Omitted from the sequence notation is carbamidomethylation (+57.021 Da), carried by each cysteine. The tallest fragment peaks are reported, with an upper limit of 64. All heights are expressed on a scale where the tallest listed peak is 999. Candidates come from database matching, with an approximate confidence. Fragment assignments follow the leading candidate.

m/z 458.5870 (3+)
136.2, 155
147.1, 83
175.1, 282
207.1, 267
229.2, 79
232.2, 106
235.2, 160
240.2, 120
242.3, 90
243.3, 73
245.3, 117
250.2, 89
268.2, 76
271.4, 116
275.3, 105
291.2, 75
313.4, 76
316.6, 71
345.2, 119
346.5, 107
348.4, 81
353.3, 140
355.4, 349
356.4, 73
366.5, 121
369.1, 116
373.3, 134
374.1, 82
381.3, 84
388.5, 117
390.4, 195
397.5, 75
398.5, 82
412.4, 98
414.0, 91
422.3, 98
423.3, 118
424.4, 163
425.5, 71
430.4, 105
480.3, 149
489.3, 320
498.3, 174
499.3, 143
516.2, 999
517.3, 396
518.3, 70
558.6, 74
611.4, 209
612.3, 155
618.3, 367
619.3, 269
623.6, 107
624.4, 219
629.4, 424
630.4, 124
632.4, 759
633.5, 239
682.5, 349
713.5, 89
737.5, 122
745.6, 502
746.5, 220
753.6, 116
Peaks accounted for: 147.1: y1 | 275.3: y2 | 388.5: y3 | 632.4: y5 | 745.6: y6 | 373.3: y6 2+ | 353.3: b3 | 516.2: b4 | 629.4: b5 | 498.3: b4-H2O | 611.4: b5-H2O | 136.2: imm Y | 517.3: b4 M+1 | 630.4: b5 M+1 | 633.5: y5 M+1 | 746.5: y6 M+1
Best hit: HTNYLLDELKK
Match confidence: 0.99
Modified residues: none
Calculated monoisotopic mass: 1372.7351 Da
Share of listed intensity explained: 42%
Bonds covered: 7 of 10
Observed mass: 1372.739 Da
Stretches of unproven order: H1-N3, D7-E8

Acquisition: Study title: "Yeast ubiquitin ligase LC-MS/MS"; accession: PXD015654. Material from Saccharomyces cerevisiae was analysed. The study screens for substrates of the yeast ubiquitin ligase Hrt3 (F-box subunit of the SCF complex) by combining SILAC quantitative proteomics with Hrt3 overexpression and knockout. Light- and heavy-labelled cultures are mixed, and ubiquitin conjugates or total lysates are separated by SDS-PAGE into gel slices for LC-MS/MS. The protein sample was treated with trypsin for digestion. Instrument: LTQ Orbitrap Velos (fragmentation by CID). Low-resolution MS/MS; allow 0.5 m/z on fragment masses.